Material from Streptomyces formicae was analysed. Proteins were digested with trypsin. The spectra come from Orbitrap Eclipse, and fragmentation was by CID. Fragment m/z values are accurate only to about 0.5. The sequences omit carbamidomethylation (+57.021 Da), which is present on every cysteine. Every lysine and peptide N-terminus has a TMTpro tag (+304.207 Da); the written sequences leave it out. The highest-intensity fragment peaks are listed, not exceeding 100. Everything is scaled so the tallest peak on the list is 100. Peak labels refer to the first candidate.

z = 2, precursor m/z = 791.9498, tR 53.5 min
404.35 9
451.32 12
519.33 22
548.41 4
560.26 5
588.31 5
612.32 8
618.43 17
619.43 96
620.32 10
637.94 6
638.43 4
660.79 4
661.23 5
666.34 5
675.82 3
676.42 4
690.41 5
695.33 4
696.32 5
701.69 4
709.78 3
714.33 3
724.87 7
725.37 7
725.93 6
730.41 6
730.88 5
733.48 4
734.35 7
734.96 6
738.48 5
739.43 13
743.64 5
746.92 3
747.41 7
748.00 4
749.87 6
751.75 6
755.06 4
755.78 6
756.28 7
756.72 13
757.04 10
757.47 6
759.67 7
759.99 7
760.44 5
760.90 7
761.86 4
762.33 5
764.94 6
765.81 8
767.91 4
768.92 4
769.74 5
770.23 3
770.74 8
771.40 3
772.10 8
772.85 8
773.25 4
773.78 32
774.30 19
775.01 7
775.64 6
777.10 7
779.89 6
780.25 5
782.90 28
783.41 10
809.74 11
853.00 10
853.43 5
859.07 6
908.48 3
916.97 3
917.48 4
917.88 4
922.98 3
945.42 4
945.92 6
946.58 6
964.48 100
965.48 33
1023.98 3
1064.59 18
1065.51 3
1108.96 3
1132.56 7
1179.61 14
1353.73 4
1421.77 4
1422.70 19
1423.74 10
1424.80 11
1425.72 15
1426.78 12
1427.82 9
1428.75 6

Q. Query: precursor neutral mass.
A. Neutral mass = 2 × (m/z − 1.00728) = 1581.885 Da.

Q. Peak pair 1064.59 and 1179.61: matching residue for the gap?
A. The spacing comes out at 115.02. That corresponds to aspartate (D), residue mass 115.03.

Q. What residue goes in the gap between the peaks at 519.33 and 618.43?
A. The interval measures 99.10 and matches valine (V), residue mass 99.07.

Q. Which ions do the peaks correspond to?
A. 451.32 = y1, 619.43 = y3, 908.48 = y6, 965.48 = y7, 1064.59 = y8, 1179.61 = y9, 404.35 = b1, 519.33 = b2, 618.43 = b3, 964.48 = b7, 1132.56 = b9, 946.58 = b7-18, 782.90 = precursor-18^2+, 620.32 = y3 iso1, 1065.51 = y8 iso1

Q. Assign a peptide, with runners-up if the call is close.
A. VDVGSSDPAK
Probability correct: 99%

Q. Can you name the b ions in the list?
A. b1, b2, b3, b7 and b9.

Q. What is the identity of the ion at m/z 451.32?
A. At m/z 451.32 the ion is y1, which denotes the last residue (K), charge 1+.